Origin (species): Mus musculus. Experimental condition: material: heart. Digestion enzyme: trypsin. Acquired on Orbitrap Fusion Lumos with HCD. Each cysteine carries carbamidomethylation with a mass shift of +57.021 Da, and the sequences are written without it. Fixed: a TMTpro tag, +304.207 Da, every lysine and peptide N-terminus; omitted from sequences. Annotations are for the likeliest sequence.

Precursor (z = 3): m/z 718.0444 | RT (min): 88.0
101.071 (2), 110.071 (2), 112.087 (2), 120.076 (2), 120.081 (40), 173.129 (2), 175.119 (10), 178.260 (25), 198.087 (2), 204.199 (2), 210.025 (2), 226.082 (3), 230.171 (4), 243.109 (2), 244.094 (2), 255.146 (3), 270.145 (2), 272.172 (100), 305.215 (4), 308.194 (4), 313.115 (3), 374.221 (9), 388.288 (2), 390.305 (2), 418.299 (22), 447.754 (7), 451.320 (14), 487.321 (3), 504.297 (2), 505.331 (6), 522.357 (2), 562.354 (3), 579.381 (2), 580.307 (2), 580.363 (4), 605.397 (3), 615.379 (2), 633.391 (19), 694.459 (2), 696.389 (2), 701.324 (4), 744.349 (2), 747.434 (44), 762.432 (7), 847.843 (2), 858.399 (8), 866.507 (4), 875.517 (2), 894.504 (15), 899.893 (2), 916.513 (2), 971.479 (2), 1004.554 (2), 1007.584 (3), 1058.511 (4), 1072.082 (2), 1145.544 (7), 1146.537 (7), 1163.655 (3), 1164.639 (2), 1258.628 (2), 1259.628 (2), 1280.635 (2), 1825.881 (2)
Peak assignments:
  175.12 y1
  272.17 y2
  744.35 y6
  858.40 y7
  971.48 y8
  1058.51 y9
  1145.54 y10
  1258.63 y11
  418.30 b1
  505.33 b2
  633.39 b3
  747.43 b4
  894.50 b5
  1007.58 b6
  255.15 y2-NH3
  487.32 b2-H2O
  615.38 b3-H2O
  390.31 a1
  605.40 a3
  866.51 a5
  226.08 int NE-H2O
  243.11 int QN
  244.09 int NE
  101.07 imm. Q
  112.09 imm. R-NH3
  120.08 imm. F
  305.22 cleaved tag
  1259.63 y11 iso1
Call: ISQNFLSSINEDIDPR
Confidence: confident
Formula: C87[13C]7H151N23[15N]2O32
Error: -0.9 ppm
Matched intensity: 70%
Taxon: Mus musculus
Precursor neutral mass: 2151.111 Da